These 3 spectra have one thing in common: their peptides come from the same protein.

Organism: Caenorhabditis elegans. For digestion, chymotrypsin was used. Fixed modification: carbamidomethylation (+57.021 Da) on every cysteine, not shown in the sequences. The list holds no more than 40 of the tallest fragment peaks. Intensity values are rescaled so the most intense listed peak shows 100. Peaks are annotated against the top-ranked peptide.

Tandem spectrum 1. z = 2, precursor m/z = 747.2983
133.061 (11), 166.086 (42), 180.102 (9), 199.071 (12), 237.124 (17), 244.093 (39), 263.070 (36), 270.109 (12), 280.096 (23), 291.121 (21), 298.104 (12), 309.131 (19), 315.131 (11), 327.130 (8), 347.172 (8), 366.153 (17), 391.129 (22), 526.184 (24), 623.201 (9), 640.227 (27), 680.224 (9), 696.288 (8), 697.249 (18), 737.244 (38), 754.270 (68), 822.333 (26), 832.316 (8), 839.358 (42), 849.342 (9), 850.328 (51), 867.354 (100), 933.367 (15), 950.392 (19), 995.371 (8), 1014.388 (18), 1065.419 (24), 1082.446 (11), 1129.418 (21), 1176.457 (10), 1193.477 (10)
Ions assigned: 166.09 (y1 +F), 237.12 (y2 +A), 309.13 (b3 +GNH), 366.15 (b4 +G), 526.18 (b5 +C), 640.23 (b6 +N), 697.25 (b7 +G), 754.27 (b8 +G), 867.35 (b9 +L), 1014.39 (b10 +M[+15.9949]), 1129.42 (b11 +D), 347.17 (y3-18), 291.12 (b3-18), 623.20 (b6-17), 680.22 (b7-17), 737.24 (b8-17), 849.34 (b9-18), 850.33 (b9-17), 950.39 (b10-64), 1065.42 (b11-64), 1193.48 (b12-64), 839.36 (a9), 244.09 (DQ internal), 263.07 (M[+15.9949]D internal), 315.13 (DQA internal), 391.13 (M[+15.9949]DQ internal)
Leading candidate: GNHGCNGGLM[+15.9949]DQAF, probability 99%

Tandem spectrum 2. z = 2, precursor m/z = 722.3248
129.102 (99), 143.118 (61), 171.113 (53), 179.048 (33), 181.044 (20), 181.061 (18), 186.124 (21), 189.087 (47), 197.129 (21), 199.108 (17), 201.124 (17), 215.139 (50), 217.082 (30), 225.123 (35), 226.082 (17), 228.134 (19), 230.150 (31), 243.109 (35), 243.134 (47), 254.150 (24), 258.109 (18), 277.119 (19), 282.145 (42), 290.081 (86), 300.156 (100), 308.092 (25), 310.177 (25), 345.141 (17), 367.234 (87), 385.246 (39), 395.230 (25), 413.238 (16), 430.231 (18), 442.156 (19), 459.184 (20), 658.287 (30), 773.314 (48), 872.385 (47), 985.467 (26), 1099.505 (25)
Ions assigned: 310.18 (y2 +KY), 658.29 (y5 +CST), 773.31 (y6 +D), 872.39 (y7 +V), 985.47 (y8 +L), 1099.51 (y9 +N), 217.08 (b2 +SE), 345.14 (b3 +Q), 459.18 (b4 +N), 442.16 (b4-17), 189.09 (a2)
Leading candidate: SEQNLVDCSTKY, probability 99%

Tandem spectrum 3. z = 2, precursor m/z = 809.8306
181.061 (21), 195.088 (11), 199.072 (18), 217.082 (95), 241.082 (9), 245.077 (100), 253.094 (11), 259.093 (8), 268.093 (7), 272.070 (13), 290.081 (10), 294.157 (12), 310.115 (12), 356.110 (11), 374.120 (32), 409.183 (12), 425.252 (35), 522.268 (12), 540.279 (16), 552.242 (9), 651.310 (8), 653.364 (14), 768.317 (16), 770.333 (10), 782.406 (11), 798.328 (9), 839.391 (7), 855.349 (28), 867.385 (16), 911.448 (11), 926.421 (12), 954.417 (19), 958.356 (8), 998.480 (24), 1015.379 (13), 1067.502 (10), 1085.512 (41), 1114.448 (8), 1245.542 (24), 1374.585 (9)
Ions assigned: 425.25 (y4), 540.28 (y5 +D), 653.36 (y6 +L), 782.41 (y7 +E), 911.45 (y8 +E), 998.48 (y9 +S), 1085.51 (y10 +S), 1245.54 (y11 +C), 1374.59 (y12 +E), 245.08 (b2 +DE), 374.12 (b3 +E), 522.27 (y5-18), 1067.50 (y10-18), 356.11 (b3-18), 217.08 (a2), 195.09 (HG internal), 241.08 (EE-18 internal), 253.09 (DH internal), 259.09 (EE internal), 272.07 (EC-18 internal), 290.08 (EC internal), 294.16 (HGV internal), 310.12 (DHG internal), 409.18 (DHGV internal)
Leading candidate: DEECSSEELDHGVL, probability 99%

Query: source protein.
Cathepsin L-like (cpl-1, O45734).

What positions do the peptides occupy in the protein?
SEQNLVDCSTKY (168-179), GNHGCNGGLMDQAF (180-193), DEECSSEELDHGVL (273-286).

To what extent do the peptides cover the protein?
Covered residues: 40/337 (12%).